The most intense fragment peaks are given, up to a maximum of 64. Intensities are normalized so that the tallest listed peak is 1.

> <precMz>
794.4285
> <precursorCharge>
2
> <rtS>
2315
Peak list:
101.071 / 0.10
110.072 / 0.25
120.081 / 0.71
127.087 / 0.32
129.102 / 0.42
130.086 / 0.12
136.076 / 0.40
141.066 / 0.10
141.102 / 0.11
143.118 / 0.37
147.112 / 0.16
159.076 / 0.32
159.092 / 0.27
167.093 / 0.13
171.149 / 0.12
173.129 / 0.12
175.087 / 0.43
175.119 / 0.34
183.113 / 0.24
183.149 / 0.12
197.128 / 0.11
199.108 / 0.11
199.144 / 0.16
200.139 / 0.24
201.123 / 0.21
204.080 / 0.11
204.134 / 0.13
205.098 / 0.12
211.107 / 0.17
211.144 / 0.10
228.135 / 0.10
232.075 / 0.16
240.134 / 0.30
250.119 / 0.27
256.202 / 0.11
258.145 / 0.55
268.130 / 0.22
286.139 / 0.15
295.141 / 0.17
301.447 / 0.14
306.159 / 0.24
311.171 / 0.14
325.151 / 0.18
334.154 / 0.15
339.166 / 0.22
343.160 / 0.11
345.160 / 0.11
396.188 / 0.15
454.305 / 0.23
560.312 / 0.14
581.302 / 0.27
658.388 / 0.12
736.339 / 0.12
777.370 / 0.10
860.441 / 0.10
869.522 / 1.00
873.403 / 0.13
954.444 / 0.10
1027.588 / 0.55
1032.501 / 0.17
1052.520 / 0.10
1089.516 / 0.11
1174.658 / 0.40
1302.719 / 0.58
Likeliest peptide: E(cam)VGAFGTPVINLGTR (prob. 65%)
Precursor neutral mass: 1586.842 Da
Annotation: y1 (175.119) | y5 (560.312) | y8 (869.522) | y10 (1027.588) | y11 (1174.658) | y13 (1302.719) | b2 (286.139) | b3 (343.160) | b2-H2O (268.130) | b3-H2O (325.151) | b4-H2O (396.188) | a1 (159.076) | a2 (258.145) | int VGA (228.135) | imm F (120.081)

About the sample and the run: The sample was prepared from Equus caballus. Experimental condition: material: embryo (conceptus). Digest: trypsin. Measured on Q Exactive HF (HCD).